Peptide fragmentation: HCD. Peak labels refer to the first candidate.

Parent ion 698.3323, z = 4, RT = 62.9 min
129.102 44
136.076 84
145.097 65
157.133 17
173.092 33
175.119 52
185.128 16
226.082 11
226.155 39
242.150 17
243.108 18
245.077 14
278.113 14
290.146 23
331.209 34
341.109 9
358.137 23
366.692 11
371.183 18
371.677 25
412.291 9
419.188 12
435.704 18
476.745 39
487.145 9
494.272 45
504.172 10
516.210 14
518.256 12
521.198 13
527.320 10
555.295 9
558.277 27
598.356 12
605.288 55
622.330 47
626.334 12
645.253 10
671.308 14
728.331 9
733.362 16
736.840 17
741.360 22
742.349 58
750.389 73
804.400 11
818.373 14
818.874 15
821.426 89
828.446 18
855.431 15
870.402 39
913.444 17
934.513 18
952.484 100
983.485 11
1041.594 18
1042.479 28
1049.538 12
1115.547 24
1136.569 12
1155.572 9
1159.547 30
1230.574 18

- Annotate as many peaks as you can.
    175.119 y1
  290.146 y2
  419.188 y3
  518.256 y4
  605.288 y5
  742.349 y6
  371.677 y6^2
  855.431 y7
  952.484 y8
  476.745 y8^2
  1115.547 y9
  558.277 y9^2
  1230.574 y10
  736.840 y12^2
  818.373 y13^2
  173.092 b2
  913.444 b9
  1042.479 b10
  1155.572 b11
  671.308 y11-17^2
  728.331 y12-17^2
  145.097 a2
  242.150 a3
  226.155 internal PK
  243.108 internal NQ
  245.077 internal DE
  278.113 internal YN
  358.137 internal NQD
  516.210 internal PTMAD
  521.198 internal YNQD
  555.295 internal PKPTM
  626.334 internal PKPTMA
  645.253 internal PTMADE
  136.076 immonium Y
  818.874 y13^2 13C

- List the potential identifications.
  1. TAPKPTMADELYNQDYPIHSVEDR | very high